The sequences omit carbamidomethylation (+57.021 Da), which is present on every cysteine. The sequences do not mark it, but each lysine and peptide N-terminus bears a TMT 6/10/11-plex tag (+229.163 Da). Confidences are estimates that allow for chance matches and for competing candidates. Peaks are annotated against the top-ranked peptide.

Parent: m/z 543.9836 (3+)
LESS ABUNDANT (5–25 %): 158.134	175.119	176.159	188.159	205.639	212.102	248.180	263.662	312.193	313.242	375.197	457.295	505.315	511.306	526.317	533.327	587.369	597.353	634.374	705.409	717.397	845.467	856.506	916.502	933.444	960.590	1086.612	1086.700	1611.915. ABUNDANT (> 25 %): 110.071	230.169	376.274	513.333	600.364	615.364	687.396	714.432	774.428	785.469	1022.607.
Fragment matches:
y1 +K	376.274
y2 +H	513.333
y3 +S	600.364
y4 +S	687.396
y5 +S	774.428
y6 +A	845.467
y7 +A	916.502
y9 +AV	1086.612
b2 +NI	457.295
b4 +SA	615.364
b5 +V	714.432
b6 +A	785.469
b7 +A	856.506
b3-H2O	526.317
b4-H2O	597.353
a4	587.369
imm(H)	110.071
whole tag	230.169
Putative peptide: NISAVAASSSHK
Posterior probability: 0.99
Mods: only the fixed ones; Calculated monoisotopic mass: 1628.9252 Da; Mass error: +2.3 ppm; Protein: Actin-interacting protein 1 (NEMVEDRAFT_v1g164461, A7RZB4); Residues: 326-337; Taxon: Nematostella vectensis; Observed mass: 1628.929 Da; Order not shown by the fragments: N1-I2

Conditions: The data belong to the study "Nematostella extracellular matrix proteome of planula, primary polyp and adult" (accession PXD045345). The sample was taken from Nematostella vectensis. Recorded for this sample: material: decellularized mesoglea (extracellular matrix). Digestion was done with trypsin. Instrument = Q Exactive.